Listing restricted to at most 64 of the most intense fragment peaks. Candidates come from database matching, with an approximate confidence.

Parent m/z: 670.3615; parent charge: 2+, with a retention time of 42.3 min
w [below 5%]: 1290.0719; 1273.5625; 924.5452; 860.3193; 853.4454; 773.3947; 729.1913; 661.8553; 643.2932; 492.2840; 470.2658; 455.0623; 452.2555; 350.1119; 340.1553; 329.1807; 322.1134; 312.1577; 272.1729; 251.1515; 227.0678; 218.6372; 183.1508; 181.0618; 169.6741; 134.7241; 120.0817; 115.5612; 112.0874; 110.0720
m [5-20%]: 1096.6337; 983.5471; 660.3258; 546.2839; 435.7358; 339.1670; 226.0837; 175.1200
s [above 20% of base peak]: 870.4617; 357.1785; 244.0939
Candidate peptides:
1. QDIIPINSHFR | confident, 99%
Mods: none
Monoisotopic mass: 1338.7044 Da
Mass error: +3.0 ppm
Cleavages seen: 6 of 10
Peak annotations: {"y7": 870.4617, "b3": 357.1785, "b2": 244.0939, "b3-H2O": 339.1670, "y8": 983.5471, "y7^2+": 435.7358, "y5": 660.3258, "y4": 546.2839, "b2-H2O": 226.0837, "y1": 175.1200, "y9": 1096.6337, "imm(F)": 120.0817, "y7-NH3": 853.4454, "prec-NH3^2+": 661.8553, "b4-H2O": 452.2555, "b2-NH3": 227.0678, "y8^2+": 492.2840, "y5-NH3": 643.2932, "imm(H)": 110.0720, "b4": 470.2658, "a3": 329.1807, "b3-NH3": 340.1553, "imm(R-NH3)": 112.0874}

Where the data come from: Sample source (organism): Homo sapiens. Spectra were acquired by HCD fragmentation.